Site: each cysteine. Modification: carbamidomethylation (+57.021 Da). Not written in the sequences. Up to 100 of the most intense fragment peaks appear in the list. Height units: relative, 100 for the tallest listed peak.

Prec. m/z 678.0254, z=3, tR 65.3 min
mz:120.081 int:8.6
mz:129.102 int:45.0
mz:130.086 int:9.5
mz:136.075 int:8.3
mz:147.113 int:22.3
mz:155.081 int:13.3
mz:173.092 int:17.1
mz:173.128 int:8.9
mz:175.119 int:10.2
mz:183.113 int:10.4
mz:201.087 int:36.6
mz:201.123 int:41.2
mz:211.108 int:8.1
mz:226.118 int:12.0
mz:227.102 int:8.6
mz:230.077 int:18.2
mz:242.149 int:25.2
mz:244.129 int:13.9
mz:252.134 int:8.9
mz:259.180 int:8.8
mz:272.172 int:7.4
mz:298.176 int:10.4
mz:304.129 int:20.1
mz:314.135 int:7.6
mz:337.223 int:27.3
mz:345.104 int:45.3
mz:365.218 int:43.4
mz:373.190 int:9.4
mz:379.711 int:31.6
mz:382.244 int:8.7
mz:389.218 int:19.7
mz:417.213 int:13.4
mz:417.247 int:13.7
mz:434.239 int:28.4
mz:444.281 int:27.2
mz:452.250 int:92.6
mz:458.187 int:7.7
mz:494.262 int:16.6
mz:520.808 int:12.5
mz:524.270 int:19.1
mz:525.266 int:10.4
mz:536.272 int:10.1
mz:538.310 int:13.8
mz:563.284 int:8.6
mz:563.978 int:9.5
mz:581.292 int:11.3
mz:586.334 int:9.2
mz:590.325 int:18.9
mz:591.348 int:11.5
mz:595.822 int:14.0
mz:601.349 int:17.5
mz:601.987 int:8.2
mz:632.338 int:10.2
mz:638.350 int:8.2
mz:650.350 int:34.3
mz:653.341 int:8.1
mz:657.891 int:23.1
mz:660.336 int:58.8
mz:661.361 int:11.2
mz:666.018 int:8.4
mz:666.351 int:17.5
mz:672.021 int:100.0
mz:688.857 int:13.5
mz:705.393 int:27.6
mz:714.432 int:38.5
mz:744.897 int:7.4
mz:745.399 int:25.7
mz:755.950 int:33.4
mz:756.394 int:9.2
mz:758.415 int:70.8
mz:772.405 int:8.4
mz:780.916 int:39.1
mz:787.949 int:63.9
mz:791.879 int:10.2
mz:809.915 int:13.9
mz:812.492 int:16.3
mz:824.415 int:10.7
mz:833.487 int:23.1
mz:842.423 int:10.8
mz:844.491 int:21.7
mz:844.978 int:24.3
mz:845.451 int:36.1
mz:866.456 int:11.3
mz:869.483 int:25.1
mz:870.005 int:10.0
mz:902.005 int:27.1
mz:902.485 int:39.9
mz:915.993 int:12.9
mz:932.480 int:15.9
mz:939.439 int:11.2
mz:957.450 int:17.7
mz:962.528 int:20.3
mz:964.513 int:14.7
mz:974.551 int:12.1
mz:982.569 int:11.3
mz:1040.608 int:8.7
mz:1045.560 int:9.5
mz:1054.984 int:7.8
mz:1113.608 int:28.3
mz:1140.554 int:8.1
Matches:
#1 EVDKALADDLEKNFPSLK, probability 0.99
Molecular formula: C90H146N22O31
Calculated mass: 2031.0524 Da
Intensity explained: 30%
Cleavages seen: 13 of 17
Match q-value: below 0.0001
Residues whose order the peaks leave open: E1-V2, D3-K4, P15-L17
Ion assignments:
- y1, 147.113
- y4, 444.281
- y5, 591.348
- y6, 705.393
- y7, 833.487
- y7(2+), 417.247
- y8, 962.528
- y9(2+), 538.310
- y10(2+), 595.822
- y11(2+), 653.341
- y12(2+), 688.857
- y13(2+), 745.399
- y14(2+), 780.916
- y16(2+), 902.485
- y16(3+), 601.987
- b8, 842.423
- b9, 957.450
- y1-H2O, 129.102
- y1-NH3, 130.086
- y14-NH3(2+), 772.405
- b2-H2O, 211.108
- b5-H2O, 525.266
- b6-H2O, 638.350
- b8-H2O, 824.415
- b9-H2O, 939.439
- a2, 201.123
- prec-H2O(3+), 672.021
- PSL internal, 298.176
- imm(F), 120.081

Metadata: The sample was taken from Homo sapiens. Experimental condition: strain: U2OS; material: cells; genotype: overexpression of TMEM55B-GFP; extract: GFP immunoprecipitation, gel bands. Enzymatic digestion was performed using trypsin. Instrument: Orbitrap Fusion Lumos, HCD.